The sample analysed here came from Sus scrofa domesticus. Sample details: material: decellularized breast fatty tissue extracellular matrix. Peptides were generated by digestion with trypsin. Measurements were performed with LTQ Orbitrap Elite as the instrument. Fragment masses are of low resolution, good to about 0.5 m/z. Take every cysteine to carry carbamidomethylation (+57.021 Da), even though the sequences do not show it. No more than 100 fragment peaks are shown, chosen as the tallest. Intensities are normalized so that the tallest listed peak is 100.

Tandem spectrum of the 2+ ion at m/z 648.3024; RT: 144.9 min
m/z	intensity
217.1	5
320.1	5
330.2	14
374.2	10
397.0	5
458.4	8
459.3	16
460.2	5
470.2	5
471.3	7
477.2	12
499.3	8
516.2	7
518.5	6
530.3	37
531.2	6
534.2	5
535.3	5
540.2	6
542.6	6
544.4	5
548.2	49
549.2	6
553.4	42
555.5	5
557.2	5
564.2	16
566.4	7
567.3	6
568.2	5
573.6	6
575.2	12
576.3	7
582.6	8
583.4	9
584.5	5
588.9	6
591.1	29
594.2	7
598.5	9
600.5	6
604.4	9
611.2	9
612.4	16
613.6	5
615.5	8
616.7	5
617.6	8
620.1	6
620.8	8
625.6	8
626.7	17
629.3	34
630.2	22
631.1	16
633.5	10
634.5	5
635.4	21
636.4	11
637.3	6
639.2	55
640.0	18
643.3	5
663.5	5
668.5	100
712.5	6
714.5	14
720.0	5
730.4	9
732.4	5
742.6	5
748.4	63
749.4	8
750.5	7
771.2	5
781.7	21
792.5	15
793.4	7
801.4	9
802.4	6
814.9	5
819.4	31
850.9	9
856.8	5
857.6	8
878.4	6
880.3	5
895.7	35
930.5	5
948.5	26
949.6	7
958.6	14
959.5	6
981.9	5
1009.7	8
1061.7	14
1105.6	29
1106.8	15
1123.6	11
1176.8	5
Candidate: TAFDEAIAELDT
Assignment confidence: very strong, 99%
Formula: C56H86N12O23
Calculated mass: 1294.5929 Da
Error: -2.0 ppm
Bond coverage: 8 of 11
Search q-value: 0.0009
From protein: Tyrosine 3-monooxygenase/tryptophan 5-monooxygenase activation protein, beta (YWHAB, A0A0B8RVD2)
Taxon: Sus scrofa
Measured neutral mass: 1294.590 Da
Peptide ends: one end was not made by the enzyme
Residues the ladder does not order: T1-A2, D4-E5, D11-T12
Assignments: y2-H2O = 217.1 | b3 = 320.1 | y3-H2O = 330.2 | y4-H2O = 459.3 | y4-H2O M+1 = 460.2 | y4 = 477.2 | y5 = 548.2 | y5 M+1 = 549.2 | b5 = 564.2 | b6 = 635.4 | b6 M+1 = 636.4 | precursor-H2O++ = 639.2 | y6-H2O = 643.3 | y7-H2O = 714.5 | b7-H2O = 730.4 | y7 = 732.4 | b7 = 748.4 | b7 M+1 = 749.4 | b8-H2O = 801.4 | b8-H2O M+1 = 802.4 | b8 = 819.4 | b9-H2O = 930.5 | b9 = 948.5 | b9 M+1 = 949.6 | y9-H2O = 958.6 | y9-H2O M+1 = 959.5 | b10 = 1061.7 | y10-H2O = 1105.6 | y10-H2O M+1 = 1106.8 | y10 = 1123.6